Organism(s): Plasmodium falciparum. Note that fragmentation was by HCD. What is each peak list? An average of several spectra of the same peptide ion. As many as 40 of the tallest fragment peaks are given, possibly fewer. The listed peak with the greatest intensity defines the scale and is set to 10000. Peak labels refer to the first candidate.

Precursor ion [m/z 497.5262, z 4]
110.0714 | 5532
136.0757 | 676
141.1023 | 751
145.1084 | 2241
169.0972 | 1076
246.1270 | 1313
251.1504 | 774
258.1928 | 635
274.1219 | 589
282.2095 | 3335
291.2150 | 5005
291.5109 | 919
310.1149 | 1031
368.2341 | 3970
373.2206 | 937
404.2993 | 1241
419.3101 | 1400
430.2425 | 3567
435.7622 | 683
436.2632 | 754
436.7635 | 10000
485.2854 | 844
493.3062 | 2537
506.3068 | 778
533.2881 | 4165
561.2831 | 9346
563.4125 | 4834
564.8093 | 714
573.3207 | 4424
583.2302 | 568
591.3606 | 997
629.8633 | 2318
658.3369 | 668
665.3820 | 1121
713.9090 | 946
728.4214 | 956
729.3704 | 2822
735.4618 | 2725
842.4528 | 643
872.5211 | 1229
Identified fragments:
110.07	imm(H)
141.10	internal PA-CO
145.11	cleaved tag
169.10	internal PA
246.13	internal LC(cam)-CO
251.15	internal IH
258.19	b1
274.12	internal LC(cam)
282.21	y2^2+
291.22	y1
291.51	y5^3+
310.11	internal HGD
368.23	y4^2+
373.22	b2
430.24	b3
436.76	y5^2+
493.31	y6^2+
533.29	a4
561.28	b4
563.41	y2
564.81	y7-NH3^2+
573.32	y7^2+
629.86	y8^2+
658.34	b5
665.38	y9^2+
713.91	y10^2+
729.37	b6
735.46	y4
842.45	b7
872.52	y5
ID: (itraq4)-LDGMPALC(cam)IHGDK(itraq4)K(itraq4)
Posterior probability: 99%
Competing matches: none
Mods: an iTRAQ 4-plex tag on the N-terminus, carbamidomethylation on C8, an iTRAQ 4-plex tag on K13 and an iTRAQ 4-plex tag on K14; Share of listed intensity explained: 90%; Cleavages seen: 12 of 13; Residues whose order the peaks leave open: G11-D12